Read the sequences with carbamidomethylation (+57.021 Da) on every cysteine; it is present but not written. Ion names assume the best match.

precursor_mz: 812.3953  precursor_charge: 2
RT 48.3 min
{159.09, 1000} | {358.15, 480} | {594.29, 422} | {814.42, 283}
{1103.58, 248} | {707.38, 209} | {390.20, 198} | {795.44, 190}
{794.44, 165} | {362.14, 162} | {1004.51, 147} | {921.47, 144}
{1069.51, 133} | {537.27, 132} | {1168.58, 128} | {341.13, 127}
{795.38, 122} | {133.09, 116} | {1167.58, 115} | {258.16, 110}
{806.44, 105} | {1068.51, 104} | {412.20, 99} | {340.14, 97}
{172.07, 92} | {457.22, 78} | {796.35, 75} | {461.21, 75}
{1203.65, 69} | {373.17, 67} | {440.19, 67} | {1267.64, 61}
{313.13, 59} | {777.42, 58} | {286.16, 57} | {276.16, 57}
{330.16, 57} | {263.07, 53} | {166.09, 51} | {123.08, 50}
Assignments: y2 at 276.16 | y3 at 390.20 | y4 at 537.27 | y5 at 594.29 | y6 at 707.38 | y7 at 806.44 | y8 at 921.47 | y9 at 1068.51 | y10 at 1167.58 | b2 at 172.07 | b3 at 358.15 | b4 at 457.22 | y3-NH3 at 373.17 | y9-CH4SO at 1004.51 | y10-CH4SO at 1103.58 | b3-H2O at 340.14 | b3-NH3 at 341.13 | b4-NH3 at 440.19 | b10-H2O at 1069.51 | a3 at 330.16 | internal-WV-CO at 258.16 | internal-M(ox)D at 263.07 | internal-WV at 286.16 | internal-VM(ox)D at 362.14 | internal-VVM(ox)D at 461.21 | immonium W at 159.09 | y10 isotope at 1168.58
Assignment: GNWVVM(ox)DVLGFNEK
Confidence: 99%
Modified residues: oxidation on M6
Elemental formula: C73H110N18O22S
Monoisotopic mass: 1622.7763 Da
Error: -0.1 ppm
Intensity explained: 77%
Cleavages seen: 11 of 13
Measured neutral mass: 1622.776 Da

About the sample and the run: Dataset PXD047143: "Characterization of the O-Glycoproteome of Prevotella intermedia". Species sampled: Prevotella intermedia ATCC 25611 = DSM 20706. Sample conditions: strain: ATCC 25611. The protease here was trypsin. The spectra were recorded on Orbitrap Fusion Lumos.